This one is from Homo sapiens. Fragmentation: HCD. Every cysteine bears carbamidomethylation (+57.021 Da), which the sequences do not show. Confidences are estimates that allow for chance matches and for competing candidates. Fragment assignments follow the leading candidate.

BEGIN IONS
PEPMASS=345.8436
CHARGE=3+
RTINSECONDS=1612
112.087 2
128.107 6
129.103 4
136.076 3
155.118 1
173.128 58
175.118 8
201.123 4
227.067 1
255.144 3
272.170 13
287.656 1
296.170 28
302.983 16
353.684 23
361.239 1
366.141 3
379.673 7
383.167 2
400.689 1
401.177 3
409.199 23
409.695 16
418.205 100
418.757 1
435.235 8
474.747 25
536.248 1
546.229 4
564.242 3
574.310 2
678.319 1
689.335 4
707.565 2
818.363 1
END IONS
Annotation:
mz,ion
175.118,y1
272.170,y2
435.235,y3
296.170,y4 2+
353.684,y5 2+
418.205,y6 2+
474.747,y7 2+
201.123,b2
255.144,y2-NH3
574.310,y4-NH3
287.656,y4-NH3 2+
689.335,y5-NH3
409.199,y6-H2O 2+
409.695,y6-NH3 2+
173.128,a2
383.167,int(EDR-H2O)
401.177,int(EDR)
564.242,int(EDRY)
112.087,imm. R-NH3
136.076,imm. Y
Leading candidate: SIEDRYPR
How sure: near certain
Alternatives: nothing close
Formula: C44H70N14O15
Error: -5.3 ppm
Share of listed intensity explained: 86%
Bond coverage: 7 of 7
Protein: FAS-associated death domain protein (FADD, Q13158)
Residues: 128-135
Taxon: Homo sapiens
Residues the ladder does not order: none